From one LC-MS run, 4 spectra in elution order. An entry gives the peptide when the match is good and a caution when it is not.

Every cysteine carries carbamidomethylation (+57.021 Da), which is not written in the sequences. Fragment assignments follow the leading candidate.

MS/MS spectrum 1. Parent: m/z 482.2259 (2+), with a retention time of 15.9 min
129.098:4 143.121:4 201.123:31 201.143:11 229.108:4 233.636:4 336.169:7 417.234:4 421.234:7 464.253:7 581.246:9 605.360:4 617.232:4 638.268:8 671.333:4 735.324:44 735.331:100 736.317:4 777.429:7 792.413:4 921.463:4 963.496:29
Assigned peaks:
mz,ion
581.246,y4
638.268,y5
735.331,y6
671.333,y6-64
201.123,a2
Interpretation: DLPGCM(ox)VR
How sure: 0.35

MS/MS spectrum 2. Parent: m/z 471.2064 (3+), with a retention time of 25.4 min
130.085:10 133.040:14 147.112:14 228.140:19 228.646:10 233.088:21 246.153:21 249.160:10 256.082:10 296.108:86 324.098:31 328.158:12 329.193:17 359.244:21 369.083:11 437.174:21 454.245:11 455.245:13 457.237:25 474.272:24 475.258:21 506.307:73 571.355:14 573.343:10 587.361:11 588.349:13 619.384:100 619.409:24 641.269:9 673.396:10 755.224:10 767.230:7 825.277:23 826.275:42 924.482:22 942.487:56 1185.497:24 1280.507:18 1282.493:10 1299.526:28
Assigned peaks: nothing assigned
Interpretation: no peptide assigned

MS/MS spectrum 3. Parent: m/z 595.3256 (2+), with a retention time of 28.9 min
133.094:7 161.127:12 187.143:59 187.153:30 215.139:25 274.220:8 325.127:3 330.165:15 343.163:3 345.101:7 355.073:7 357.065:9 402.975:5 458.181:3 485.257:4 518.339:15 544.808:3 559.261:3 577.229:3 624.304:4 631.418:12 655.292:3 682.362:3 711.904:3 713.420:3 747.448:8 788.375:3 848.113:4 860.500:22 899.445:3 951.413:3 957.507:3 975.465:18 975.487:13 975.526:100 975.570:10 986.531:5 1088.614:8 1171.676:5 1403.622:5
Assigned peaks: nothing assigned
Interpretation: not identified

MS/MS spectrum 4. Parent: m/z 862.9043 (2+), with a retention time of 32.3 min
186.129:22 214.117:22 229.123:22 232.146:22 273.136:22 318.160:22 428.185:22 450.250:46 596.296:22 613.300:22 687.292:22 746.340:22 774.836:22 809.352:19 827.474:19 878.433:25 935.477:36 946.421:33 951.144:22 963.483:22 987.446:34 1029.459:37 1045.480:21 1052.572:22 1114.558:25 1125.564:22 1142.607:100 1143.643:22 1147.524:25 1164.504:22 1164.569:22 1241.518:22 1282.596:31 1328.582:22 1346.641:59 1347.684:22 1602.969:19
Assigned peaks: nothing assigned
Interpretation: unidentified

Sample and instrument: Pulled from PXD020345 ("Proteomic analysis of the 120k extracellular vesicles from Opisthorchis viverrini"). Source organism: Opisthorchis viverrini. The study characterises the proteome of purified 120k extracellular vesicles secreted by adult Opisthorchis viverrini liver flukes. The vesicles were split by sequential extraction into surface peptides released by trypsin shaving, intravesicular cargo proteins and membrane proteins. Cargo and membrane proteins were each run on a gel and cut into five slices. Sample details: material: 120k extracellular vesicles from adult worm excretory/secretory products; medium: RPMI 1640 with 1% glucose; fraction: gel slice 1. Proteins were cut into peptides with trypsin. The instrument was TripleTOF 6600.